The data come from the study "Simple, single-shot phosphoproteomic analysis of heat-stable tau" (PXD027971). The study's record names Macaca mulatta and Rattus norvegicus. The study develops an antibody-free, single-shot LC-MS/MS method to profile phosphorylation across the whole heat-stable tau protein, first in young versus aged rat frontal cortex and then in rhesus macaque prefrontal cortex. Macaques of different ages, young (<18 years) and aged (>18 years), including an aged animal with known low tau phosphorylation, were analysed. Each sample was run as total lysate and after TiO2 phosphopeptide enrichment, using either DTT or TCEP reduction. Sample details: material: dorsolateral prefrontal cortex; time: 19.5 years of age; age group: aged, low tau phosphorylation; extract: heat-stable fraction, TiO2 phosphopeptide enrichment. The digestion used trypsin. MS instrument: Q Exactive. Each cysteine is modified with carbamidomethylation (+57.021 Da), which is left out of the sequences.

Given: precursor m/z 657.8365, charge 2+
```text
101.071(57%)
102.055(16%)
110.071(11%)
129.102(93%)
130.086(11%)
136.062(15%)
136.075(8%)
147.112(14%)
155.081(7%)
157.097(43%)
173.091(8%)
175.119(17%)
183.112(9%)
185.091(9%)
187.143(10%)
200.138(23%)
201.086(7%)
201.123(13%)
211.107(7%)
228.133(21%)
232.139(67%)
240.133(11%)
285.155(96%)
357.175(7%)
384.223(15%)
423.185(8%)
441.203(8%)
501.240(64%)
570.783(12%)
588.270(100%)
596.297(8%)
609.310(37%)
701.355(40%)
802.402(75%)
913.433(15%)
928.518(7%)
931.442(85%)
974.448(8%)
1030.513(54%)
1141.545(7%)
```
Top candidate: GVQVETISPGDGR
Estimated probability: 0.99
Modified residues: none | Theoretical neutral mass: 1313.6575 Da | Precursor error: +0.7 ppm | Share of listed intensity explained: 85% | Backbone bonds with an ion: 9 of 12
Interpreted peaks:
175.119 → y1
232.139 → y2
501.240 → y5
588.270 → y6
701.355 → y7
802.402 → y8
931.442 → y9
1030.513 → y10
157.097 → b2
285.155 → b3
384.223 → b4
913.433 → y9-H2O
1141.545 → y11-NH3
570.783 → y11-H2O++
596.297 → b6-H2O
129.102 → a2
155.081 → int. PG
183.112 → int. IS-H2O
185.091 → int. SP
200.138 → int. VQ-CO
201.123 → int. IS
228.133 → int. VQ
357.175 → int. QVE
101.071 → immonium Q
102.055 → immonium E